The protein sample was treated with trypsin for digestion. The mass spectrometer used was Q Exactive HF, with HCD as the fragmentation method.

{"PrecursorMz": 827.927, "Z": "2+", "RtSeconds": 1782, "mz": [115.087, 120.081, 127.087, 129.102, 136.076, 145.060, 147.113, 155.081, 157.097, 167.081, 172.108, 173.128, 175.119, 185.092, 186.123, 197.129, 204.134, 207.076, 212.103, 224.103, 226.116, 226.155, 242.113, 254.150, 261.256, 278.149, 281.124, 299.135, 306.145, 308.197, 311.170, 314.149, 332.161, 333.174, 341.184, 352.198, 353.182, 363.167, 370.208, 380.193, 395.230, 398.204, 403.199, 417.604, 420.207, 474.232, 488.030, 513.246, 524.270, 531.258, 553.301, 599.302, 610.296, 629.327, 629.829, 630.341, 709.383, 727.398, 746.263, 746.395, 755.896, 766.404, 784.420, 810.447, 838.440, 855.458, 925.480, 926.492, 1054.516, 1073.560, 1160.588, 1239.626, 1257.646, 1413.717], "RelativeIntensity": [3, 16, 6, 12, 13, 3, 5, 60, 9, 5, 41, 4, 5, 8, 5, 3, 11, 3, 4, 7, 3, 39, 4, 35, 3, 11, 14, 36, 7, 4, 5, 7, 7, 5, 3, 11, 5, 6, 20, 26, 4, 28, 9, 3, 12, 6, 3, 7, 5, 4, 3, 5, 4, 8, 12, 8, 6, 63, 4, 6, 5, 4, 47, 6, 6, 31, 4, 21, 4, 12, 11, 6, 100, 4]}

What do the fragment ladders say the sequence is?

The 2+ precursor ion, m/z 827.927, has neutral mass 1653.839 Da.

y series (read from the C-terminus; start 19.018, water plus a proton):
y1 147.113: +128.095 = K
y2 204.134: +57.021 = G
y3 333.174: +129.040 = E
y4 420.207: +87.033 = S
y6 630.341: +210.134 = possibly L/I + P (order not shown)
y7 727.398: +97.057 = P
y8 784.420: +57.022 = G
y9 855.458: +71.038 = A
y10 926.492: +71.034 = A
y11 1073.560: +147.068 = F
y12 1160.588: +87.028 = S
y13 1257.646: +97.058 = P
y15 1413.717: +156.071 = possibly G + V (order not shown)
Gap between the last y ion and the whole peptide (MH+): 241.13 = possibly L/I + Q (order not shown)

For the b series, read from the N-terminus and start from a proton (1.007):
b2 145.060: +144.053 = possibly G + S (order not shown)
b3 242.113: +97.053 = P
b4 299.135: +57.022 = G
b5 398.204: +99.069 = V

These singly charged ions give only part of the sequence: <gap 144.053>PGVPSFAAGP<gap 210.134>SEGK.

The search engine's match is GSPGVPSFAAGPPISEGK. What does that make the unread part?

The gap of 144.053 is GS, calculated 144.053.
The gap of 210.134 is PI, calculated 210.137.
Its calculated mass is 1653.836 Da, and the precursor gives 1653.839.

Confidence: confident
Annotation: 1257.646 (y13), 727.398 (y7), 155.081 (PG internal), 784.420 (y8), 299.135 (b4), 254.150 (PGV internal), 855.458 (y9), 398.204 (b5), 380.193 (b5-H2O), 926.492 (y10), 370.208 (a5), 120.081 (imm. F), 281.124 (b4-H2O), 1073.560 (y11), 629.829 (y13(2+) 13C), 420.207 (y4), 129.102 (y1-H2O), 1160.588 (y12), 204.134 (y2), 403.199 (PSFA internal), 157.097 (GV internal), 185.092 (SP internal), 630.341 (y6), 629.327 (y13(2+)), 306.145 (SFA internal), 332.161 (PSF internal), 224.103 (b3-H2O), 314.149 (PSF-H2O internal), 838.440 (y9-NH3), 709.383 (y7-H2O), 1239.626 (y13-H2O), 127.087 (PG-CO internal), 474.232 (PSFAA internal), 524.270 (PPISE internal), 167.081 (SP-H2O internal), 333.174 (y3), 186.123 (y2-H2O), 755.896 (y16(2+)), 147.113 (y1), 766.404 (y8-H2O), 531.258 (PSFAAG internal), 1413.717 (y15), 395.230 (PPIS internal), 308.197 (PPI internal), 242.113 (b3), 341.184 (SPGV internal), 197.129 (VP internal), 145.060 (b2), 226.116 (AGP internal)